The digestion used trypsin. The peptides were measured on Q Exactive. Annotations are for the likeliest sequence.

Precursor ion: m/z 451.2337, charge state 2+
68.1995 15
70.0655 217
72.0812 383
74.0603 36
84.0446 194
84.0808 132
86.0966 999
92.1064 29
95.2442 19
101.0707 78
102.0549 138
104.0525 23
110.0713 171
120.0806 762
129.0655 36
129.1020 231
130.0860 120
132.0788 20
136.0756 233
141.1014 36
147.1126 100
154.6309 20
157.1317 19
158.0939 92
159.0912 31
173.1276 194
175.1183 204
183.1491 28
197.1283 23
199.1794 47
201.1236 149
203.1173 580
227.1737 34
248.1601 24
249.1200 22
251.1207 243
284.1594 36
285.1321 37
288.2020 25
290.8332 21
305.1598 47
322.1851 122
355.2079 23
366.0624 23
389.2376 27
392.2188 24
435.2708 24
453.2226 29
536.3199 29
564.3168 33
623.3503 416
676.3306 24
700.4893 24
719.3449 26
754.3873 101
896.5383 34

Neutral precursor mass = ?
With 1.00728 as the proton mass, (m/z − 1.00728) × 2 = 900.453 Da.

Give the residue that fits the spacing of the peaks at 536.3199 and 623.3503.
A gap of 87.0304 fits serine (S), residue mass 87.0320.

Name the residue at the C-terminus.
Arginine, symbol R.

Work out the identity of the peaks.
- imm. L/I, 86.0966
- imm. F, 120.0806
- y5, 623.3503
- a2, 251.1207
- y1, 175.1183
- y2, 322.1851
- y6, 754.3873
- y1-NH3, 158.0939
- y2-NH3, 305.1598
- imm. T, 74.0603
- y4, 536.3199
- y3, 435.2708
- imm. M, 104.0525

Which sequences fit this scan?
FMSTLFR
Confidence: 0.99
Close rivals: none

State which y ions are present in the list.
y1, y2, y3, y4, y5 and y6.

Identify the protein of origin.
Protein kinase C (MEDL_35234, A0A8S3SYU1), residues 174 to 180; number of other genes with the same peptide: 1.